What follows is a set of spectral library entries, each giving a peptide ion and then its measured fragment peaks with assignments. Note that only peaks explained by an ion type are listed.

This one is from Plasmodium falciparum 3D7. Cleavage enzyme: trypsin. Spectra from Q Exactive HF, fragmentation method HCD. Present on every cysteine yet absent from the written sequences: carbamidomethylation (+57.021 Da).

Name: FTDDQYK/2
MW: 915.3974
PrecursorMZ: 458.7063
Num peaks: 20
74.061 5 imm T
84.045 7 imm Q-NH3
84.081 24 imm K-NH3
88.040 2 imm D
101.071 9 imm Q
101.108 2 imm K
120.081 100 imm F
129.102 18 y1-H2O
130.086 8 y1-NH3
136.076 8 imm Y
147.113 10 y1
221.128 8 a2
310.176 9 y2
332.110 2 internal TDD
359.118 4 internal DDQ
420.223 3 y3-H2O
421.208 5 y3-NH3
553.262 4 y4
668.283 4 y5
769.338 3 y6
Confidence: 99%

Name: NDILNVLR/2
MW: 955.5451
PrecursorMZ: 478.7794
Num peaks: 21
72.081 7 imm V
86.097 100 imm L/I
87.056 4 a1
88.040 5 imm D
112.087 2 imm R-NH3
158.093 2 y1-NH3
175.119 14 y1
200.140 1 internal LN-CO
201.124 10 internal DI-CO
202.084 5 a2
228.134 5 internal LN
229.119 7 internal DI
230.077 7 b2
271.177 2 y2-NH3
288.203 2 y2
327.203 2 internal LNV
341.219 2 internal ILN
387.271 2 y3
501.317 6 y4
614.397 10 y5
727.487 3 y6
Confidence: 99%